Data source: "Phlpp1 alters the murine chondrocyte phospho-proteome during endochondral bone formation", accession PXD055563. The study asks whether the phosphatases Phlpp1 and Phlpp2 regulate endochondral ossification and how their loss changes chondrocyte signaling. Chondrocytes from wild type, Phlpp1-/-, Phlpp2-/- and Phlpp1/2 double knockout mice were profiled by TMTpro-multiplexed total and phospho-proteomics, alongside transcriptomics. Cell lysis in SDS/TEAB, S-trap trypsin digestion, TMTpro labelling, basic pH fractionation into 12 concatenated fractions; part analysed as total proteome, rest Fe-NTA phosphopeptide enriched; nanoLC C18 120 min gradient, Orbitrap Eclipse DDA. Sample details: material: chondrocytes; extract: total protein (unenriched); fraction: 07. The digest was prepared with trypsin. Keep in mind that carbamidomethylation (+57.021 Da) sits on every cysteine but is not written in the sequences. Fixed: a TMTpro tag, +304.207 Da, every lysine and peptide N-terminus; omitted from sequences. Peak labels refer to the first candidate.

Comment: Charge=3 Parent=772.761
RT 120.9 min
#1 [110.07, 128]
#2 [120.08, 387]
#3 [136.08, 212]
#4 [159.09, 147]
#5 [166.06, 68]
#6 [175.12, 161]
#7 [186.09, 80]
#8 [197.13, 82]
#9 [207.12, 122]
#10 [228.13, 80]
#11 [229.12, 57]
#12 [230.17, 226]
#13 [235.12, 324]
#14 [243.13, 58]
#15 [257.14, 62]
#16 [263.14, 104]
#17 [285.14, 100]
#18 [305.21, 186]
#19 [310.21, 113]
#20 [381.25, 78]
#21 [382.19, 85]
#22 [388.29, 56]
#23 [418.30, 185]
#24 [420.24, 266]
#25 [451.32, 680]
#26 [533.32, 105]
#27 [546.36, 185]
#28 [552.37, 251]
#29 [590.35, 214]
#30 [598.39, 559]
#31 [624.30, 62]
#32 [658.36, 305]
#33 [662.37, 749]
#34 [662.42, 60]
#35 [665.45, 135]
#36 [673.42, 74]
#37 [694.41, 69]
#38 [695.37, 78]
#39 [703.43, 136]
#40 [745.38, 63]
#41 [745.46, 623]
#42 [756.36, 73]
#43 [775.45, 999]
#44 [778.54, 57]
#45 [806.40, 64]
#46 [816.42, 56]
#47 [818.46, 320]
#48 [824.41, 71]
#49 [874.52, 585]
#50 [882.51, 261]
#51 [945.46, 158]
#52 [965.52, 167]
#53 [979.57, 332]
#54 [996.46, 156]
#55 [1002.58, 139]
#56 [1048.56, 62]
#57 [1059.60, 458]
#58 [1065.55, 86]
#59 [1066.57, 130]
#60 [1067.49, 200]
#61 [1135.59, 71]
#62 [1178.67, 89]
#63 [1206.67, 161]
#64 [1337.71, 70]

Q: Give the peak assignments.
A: 451.32 [y1+] | 598.39 [y2+] | 745.46 [y3+] | 882.51 [y4+] | 979.57 [y5+] | 420.24 [b1+] | 533.32 [b2+] | 662.37 [b3+] | 775.45 [b4+] | 874.52 [b5+] | 1002.58 [b6+] | 1059.60 [b7+] | 1206.67 [b8+] | 1337.71 [b9+] | 1178.67 [a8+] | 186.09 [int(QG)] | 207.12 [int(PH-CO)] | 228.13 [int(VQ)] | 235.12 [int(PH)] | 243.13 [int(LE)] | 257.14 [int(HF-CO)] | 285.14 [int(HF)] | 382.19 [int(PHF)] | 110.07 [imm(H)] | 120.08 [imm(F)] | 305.21 [cleaved tag]

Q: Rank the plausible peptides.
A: DLELVQGFMPHFFK
P(correct): 0.99
Lower-ranked matches: none in contention

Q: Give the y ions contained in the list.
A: y1, y2, y3, y4 and y5.